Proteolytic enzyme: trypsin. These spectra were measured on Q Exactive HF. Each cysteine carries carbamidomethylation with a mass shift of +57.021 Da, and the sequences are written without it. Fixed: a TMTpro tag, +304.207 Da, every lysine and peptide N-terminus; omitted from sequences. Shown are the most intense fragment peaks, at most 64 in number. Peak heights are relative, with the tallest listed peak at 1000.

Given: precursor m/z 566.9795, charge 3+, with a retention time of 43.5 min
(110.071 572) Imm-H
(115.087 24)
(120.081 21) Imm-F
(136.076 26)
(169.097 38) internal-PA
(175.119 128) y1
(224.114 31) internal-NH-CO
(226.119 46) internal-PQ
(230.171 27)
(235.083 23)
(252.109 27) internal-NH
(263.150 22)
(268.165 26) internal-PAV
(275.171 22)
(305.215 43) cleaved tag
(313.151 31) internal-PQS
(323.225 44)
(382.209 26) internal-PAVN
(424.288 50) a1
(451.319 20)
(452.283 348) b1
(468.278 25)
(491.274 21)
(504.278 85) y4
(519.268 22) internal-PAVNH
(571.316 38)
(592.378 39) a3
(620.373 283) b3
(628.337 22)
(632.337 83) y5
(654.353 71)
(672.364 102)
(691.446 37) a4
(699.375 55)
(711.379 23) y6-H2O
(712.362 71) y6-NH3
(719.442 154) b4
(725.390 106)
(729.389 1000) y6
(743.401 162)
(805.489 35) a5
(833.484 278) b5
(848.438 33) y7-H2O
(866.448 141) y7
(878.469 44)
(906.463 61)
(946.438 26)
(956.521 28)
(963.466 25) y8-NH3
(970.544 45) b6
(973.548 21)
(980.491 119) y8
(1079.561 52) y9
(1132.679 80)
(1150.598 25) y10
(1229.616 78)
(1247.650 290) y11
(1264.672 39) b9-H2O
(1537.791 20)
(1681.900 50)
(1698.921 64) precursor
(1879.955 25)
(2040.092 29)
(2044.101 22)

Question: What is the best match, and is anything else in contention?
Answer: FPAVNHPQSLER [99%]

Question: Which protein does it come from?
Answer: Cyclin-dependent kinase-like 5 (Cdkl5, A0ABK0LP10), residues 249 to 260 (other genes whose proteins hold it: 1).

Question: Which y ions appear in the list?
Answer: y1, y4, y5, y6, y7, y8, y9, y10 and y11.

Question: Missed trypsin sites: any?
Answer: Missed cleavages: none.